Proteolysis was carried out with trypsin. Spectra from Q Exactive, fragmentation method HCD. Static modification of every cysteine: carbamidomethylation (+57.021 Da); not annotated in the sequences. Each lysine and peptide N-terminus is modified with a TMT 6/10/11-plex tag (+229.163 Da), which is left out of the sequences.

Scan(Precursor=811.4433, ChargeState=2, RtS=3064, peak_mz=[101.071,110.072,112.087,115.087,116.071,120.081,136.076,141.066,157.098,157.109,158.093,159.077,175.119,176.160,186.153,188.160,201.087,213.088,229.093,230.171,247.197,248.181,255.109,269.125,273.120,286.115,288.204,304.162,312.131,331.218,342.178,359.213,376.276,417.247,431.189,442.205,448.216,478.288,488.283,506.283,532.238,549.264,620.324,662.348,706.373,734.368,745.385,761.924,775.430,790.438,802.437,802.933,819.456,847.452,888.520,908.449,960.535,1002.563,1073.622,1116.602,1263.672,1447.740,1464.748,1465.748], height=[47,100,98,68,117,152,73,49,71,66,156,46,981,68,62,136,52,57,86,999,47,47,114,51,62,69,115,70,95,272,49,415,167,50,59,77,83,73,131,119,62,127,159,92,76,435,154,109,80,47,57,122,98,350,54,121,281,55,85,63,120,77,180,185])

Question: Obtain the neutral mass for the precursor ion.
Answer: 1620.872 Da, from (m/z − 1.00728) × 2.

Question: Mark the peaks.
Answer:
230.171 cleaved tag
175.119 y1
734.368 b4
359.213 b1
847.452 b5
960.535 b6
331.218 a1
620.324 b3
158.093 y1-NH3
120.081 F immonium
549.264 y5
802.933 p-NH3^2+
1263.672 y11
506.283 b2
112.087 R-NH3 immonium
819.456 a5
662.348 y6
229.093 internal NN
1073.622 b7
448.216 y4
775.430 y7
706.373 a4
478.288 a2
157.109 y1-H2O
1116.602 y10
532.238 y5-NH3
273.120 y2-NH3
431.189 y4-NH3
802.437 p-H2O^2+
1002.563 y9
888.520 y8
342.178 internal NNL
141.066 internal TG-H2O
159.077 internal TG

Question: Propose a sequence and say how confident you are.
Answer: EFNNLLITGTDR, probability 99%

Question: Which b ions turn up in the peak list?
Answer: b1, b2, b3, b4, b5, b6 and b7.

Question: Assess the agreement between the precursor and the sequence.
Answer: By calculation the m/z is 811.4410, which means an error of +2.8 ppm.